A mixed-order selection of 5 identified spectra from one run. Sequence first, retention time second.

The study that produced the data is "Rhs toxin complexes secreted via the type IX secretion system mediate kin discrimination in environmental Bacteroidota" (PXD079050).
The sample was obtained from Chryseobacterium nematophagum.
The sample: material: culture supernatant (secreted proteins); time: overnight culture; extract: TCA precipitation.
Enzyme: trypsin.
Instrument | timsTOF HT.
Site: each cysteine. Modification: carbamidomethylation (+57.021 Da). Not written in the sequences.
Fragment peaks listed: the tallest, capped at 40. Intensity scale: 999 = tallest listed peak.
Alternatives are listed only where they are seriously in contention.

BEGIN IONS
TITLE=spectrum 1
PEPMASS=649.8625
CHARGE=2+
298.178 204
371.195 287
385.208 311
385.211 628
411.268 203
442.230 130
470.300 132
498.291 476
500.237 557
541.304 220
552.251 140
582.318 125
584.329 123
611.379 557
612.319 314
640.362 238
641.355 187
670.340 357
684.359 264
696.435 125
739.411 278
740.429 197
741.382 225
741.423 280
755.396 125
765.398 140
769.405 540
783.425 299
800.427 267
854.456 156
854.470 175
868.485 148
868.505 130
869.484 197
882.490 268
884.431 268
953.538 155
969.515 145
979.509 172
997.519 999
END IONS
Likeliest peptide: DIVGILEQELAV
Reliability: 99%
Other contenders: none close
Explained peaks:
385.208 → b4
498.291 → b5
611.379 → b6
740.429 → b7
868.485 → b8
997.519 → b9
541.304 → y5-H2O
670.340 → y6-H2O
783.425 → y7-H2O
953.538 → y9-H2O
979.509 → b9-H2O
470.300 → a5
641.355 → p-NH3++
371.195 → internal-LEQ
442.230 → internal-QELA
500.237 → internal-LEQE
tR = 69.2 min

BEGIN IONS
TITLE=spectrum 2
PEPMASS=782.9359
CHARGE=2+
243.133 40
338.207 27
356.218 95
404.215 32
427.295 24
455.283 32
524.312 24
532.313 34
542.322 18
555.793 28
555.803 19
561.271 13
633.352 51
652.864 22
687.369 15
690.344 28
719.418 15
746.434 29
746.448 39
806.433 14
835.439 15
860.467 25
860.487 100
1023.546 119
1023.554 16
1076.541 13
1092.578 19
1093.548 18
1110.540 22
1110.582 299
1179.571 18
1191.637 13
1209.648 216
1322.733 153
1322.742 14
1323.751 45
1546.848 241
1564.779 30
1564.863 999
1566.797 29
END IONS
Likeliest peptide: ELLVSYNLTKQEK
Reliability: 99%
Other contenders: none close
Explained peaks:
404.215 → y3
532.313 → y4
633.352 → y5
746.434 → y6
860.487 → y7
1023.546 → y8
1110.582 → y9
555.793 → y9++
1209.648 → y10
1322.733 → y11
243.133 → b2
356.218 → b3
455.283 → b4
542.322 → b5
1092.578 → y9-H2O
1093.548 → y9-NH3
1191.637 → y10-H2O
652.864 → y11-H2O++
338.207 → b3-H2O
524.312 → b5-H2O
687.369 → b6-H2O
427.295 → a4
1564.863 → p
tR = 35.1 min

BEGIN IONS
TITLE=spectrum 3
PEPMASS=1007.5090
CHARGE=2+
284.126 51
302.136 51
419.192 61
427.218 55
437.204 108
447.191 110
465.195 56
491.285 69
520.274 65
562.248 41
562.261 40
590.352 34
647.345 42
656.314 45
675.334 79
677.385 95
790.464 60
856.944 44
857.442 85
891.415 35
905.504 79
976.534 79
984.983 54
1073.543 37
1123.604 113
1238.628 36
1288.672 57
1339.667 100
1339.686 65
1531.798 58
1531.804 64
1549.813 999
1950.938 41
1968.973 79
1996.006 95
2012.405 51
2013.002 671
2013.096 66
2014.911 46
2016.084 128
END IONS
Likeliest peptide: VDSYPITDFADLSVSIGSK
Reliability: 99%
Other contenders: none close
Explained peaks:
491.285 → y5
590.352 → y6
677.385 → y7
790.464 → y8
905.504 → y9
976.534 → y10
1123.604 → y11
1238.628 → y12
1339.667 → y13
1549.813 → y15
856.944 → y16++
302.136 → b3
465.195 → b4
562.248 → b5
675.334 → b6
891.415 → b8
1531.798 → y15-H2O
284.126 → b3-H2O
447.191 → b4-H2O
437.204 → a4
647.345 → a6
427.218 → internal-PITD
857.442 → y16++ M+1
tR = 57.7 min

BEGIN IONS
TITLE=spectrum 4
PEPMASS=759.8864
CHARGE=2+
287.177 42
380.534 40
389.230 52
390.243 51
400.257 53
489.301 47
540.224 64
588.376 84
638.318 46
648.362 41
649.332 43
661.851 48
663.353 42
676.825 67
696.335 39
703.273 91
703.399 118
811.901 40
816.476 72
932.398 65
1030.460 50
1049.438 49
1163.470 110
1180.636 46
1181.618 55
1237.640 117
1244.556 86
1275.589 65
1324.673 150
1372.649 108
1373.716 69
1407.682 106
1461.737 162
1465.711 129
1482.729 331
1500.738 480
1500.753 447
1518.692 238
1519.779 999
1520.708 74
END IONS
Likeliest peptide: GHSGSNYIDVVDKK
Reliability: 99%
Other contenders: none close
Explained peaks:
489.301 → y4
588.376 → y5
703.399 → y6
816.476 → y7
1180.636 → y10
1237.640 → y11
1324.673 → y12
1461.737 → y13
540.224 → b6
703.273 → b7
1030.460 → b10
1244.556 → b12
1372.649 → b13
tR = 24.4 min

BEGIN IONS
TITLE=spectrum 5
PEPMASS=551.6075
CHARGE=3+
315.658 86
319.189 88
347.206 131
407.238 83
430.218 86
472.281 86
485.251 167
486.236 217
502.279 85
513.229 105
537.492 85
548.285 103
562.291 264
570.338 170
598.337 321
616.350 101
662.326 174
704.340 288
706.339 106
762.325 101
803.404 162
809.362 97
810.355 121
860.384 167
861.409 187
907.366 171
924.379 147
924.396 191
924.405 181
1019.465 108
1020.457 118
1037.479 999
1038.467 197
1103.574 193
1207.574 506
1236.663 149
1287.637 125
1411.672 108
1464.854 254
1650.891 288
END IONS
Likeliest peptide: QLGFGILDM(+15.99)NYHTK
Reliability: 99%
Other contenders: none close
Explained peaks:
548.285 → y4
662.326 → y5
809.362 → y6
924.396 → y7
1037.479 → y8
1207.574 → y10
1411.672 → y12
706.339 → y12++
616.350 → b6
907.366 → y7-NH3
1019.465 → y8-H2O
1020.457 → y8-NH3
485.251 → b5-H2O
486.236 → b5-NH3
598.337 → b6-H2O
tR = 42.9 min